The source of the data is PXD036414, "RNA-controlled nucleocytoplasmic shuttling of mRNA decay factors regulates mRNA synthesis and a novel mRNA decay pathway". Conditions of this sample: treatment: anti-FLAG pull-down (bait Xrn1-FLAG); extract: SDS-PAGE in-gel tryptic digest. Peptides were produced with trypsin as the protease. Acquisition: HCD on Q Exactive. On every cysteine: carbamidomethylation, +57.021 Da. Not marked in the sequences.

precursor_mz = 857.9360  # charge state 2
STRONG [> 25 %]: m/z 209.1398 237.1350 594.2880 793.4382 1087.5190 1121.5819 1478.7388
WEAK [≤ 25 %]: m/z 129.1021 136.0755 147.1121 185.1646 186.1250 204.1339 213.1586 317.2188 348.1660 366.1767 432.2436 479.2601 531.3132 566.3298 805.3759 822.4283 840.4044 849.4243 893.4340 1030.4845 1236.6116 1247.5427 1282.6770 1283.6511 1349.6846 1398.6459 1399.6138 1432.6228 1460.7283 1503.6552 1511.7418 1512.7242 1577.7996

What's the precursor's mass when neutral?
The calculation (m/z − 1.00728) × 2 returns 1713.857 Da.

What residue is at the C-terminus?
K, lysine.

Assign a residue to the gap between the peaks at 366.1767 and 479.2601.
The distance between the peaks is 113.0834, which fits the residue mass of leucine or isoleucine (L/I), 113.0841.

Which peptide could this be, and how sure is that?
HVELDPTTYQVDLGK (confidence 99%)

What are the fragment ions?
| m/z | ion |
|---|---|
| 1121.5819 | y10+ |
| 237.1350 | b2+ |
| 594.2880 | b5+ |
| 209.1398 | a2+ |
| 1478.7388 | y13+ |
| 348.1660 | b3-H2O+ |
| 479.2601 | b4+ |
| 366.1767 | b3+ |
| 1236.6116 | y11+ |
| 136.0755 | Y immonium |
| 204.1339 | y2+ |
| 317.2188 | y3+ |
| 432.2436 | y4+ |
| 1349.6846 | y12+ |
| 1398.6459 | b12+ |
| 129.1021 | y1-H2O+ |
| 1460.7283 | y13-H2O+ |
| 1577.7996 | y14+ |
| 531.3132 | y5+ |
| 893.4340 | b8+ |
| 849.4243 | p-NH3++ |
| 1511.7418 | b13+ |
| 186.1250 | y2-H2O+ |
| 822.4283 | y7+ |
| 147.1121 | y1+ |

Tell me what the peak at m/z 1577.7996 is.
Identity of m/z 1577.7996: y14+ - the last 14 residues (VELDPTTYQVDLGK), charge 1+.

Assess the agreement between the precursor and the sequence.
The error is 0.0 ppm relative to the theoretical m/z of 857.9360.